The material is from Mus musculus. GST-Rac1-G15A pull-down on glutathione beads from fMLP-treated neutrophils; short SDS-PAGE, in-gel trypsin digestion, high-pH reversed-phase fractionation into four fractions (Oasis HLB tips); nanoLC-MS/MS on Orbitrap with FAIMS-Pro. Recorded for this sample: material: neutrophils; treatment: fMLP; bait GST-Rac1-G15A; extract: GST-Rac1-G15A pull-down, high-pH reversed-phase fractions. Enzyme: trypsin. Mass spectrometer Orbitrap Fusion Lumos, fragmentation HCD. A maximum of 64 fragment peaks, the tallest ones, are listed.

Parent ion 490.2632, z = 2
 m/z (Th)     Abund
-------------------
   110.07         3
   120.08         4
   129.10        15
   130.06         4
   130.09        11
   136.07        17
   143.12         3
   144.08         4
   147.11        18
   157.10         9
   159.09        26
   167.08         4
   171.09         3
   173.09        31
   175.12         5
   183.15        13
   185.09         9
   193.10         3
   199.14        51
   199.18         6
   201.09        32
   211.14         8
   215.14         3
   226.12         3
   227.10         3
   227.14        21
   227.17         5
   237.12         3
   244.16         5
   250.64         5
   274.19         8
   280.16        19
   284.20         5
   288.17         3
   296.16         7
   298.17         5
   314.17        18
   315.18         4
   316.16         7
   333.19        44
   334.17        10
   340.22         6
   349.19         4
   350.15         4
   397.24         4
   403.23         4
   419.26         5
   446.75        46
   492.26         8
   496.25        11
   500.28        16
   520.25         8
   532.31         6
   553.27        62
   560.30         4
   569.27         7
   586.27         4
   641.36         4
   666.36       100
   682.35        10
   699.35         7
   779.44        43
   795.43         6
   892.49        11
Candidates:
* SP(ox)ILGYWK, probability 75%
Peak assignments: {"129.10": "y(1)-H2O", "130.09": "y(1)-NH3", "136.07": "imm Y", "147.11": "y(1)", "159.09": "imm W", "173.09": "a(2)", "199.14": "P(ox)I-CO internal", "199.18": "IL-CO internal", "201.09": "b(2)", "227.14": "P(ox)I internal", "227.17": "IL internal", "284.20": "ILG internal", "296.16": "b(3)-H2O", "314.17": "b(3)", "315.18": "y(2)-H2O", "316.16": "y(2)-NH3", "333.19": "y(2)", "334.17": "LGY internal", "340.22": "P(ox)IL internal", "350.15": "YW internal", "397.24": "P(ox)ILG internal", "446.75": "y(7) 2+", "496.25": "y(3)", "520.25": "LGYW internal", "553.27": "y(4)", "560.30": "P(ox)ILGY internal", "666.36": "y(5)", "779.44": "y(6)", "892.49": "y(7)"}